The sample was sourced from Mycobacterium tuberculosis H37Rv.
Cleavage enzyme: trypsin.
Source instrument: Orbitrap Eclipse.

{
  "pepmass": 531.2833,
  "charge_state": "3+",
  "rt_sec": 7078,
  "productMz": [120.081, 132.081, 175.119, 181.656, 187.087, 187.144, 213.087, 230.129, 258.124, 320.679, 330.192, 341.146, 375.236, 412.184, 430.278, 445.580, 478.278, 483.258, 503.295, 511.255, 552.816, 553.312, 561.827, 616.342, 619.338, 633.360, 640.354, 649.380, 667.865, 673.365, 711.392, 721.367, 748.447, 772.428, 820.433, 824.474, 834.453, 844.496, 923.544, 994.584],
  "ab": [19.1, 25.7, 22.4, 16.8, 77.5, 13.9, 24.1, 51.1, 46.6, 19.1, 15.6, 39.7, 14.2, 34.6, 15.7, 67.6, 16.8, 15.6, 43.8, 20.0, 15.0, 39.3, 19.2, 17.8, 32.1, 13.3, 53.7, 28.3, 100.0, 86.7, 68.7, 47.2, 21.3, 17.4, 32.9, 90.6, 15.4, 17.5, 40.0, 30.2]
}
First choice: AWPDQAVLAHQISR
Probability: 0.99
PTMs: none; Intensity explained: 63%; Bond coverage: 11 of 13; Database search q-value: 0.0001; Taxon: Mycobacterium tuberculosis; Neutral mass: 1590.828 Da; Stretches of unproven order: A1-W2, I12-S13
Labelled peaks: 175.119: y1; 375.236: y3; 503.295: y4; 640.354: y5; 320.679: y5^2+; 711.392: y6; 824.474: y7; 923.544: y8; 994.584: y9; 561.827: y10^2+; 619.338: y11^2+; 667.865: y12^2+; 445.580: y12^3+; 258.124: b2; 552.816: y10-H2O^2+; 553.312: y10-NH3^2+; 230.129: a2; 213.087: int. PD; 341.146: int. PDQ; 412.184: int. PDQA; 511.255: int. PDQAV